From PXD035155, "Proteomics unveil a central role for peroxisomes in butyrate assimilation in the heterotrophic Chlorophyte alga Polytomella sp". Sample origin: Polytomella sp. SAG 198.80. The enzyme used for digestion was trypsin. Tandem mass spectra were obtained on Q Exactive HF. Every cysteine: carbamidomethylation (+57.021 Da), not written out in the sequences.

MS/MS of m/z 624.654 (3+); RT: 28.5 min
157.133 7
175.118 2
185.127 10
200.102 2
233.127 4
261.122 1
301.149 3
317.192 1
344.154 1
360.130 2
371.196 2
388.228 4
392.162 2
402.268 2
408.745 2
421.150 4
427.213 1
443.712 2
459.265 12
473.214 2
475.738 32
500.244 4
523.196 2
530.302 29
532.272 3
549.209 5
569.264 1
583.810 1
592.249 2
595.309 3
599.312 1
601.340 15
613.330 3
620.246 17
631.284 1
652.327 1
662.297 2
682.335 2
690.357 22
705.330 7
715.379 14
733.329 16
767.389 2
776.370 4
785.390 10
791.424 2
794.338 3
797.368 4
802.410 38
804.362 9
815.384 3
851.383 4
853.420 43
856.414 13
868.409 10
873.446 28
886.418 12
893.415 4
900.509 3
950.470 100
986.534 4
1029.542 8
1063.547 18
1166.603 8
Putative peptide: AQTQALSDALASNAAAAAAR
Confidence: very high
Could also be: nothing close
Matched intensity: 35%
Peak annotations: 802.410 -> y9 | 530.302 -> y6 | 873.446 -> y10 | 601.340 -> y7 | 715.379 -> y8 | 459.265 -> y5 | 886.418 -> b9 | 785.390 -> y9-17 | 868.409 -> b9-18 | 986.534 -> y11 | 797.368 -> b8-18 | 388.228 -> y4 | 500.244 -> b5 | 815.384 -> b8 | 613.330 -> b6 | 301.149 -> b3 | 200.102 -> b2 | 175.118 -> y1 | 344.154 -> internal ASNA | 317.192 -> y3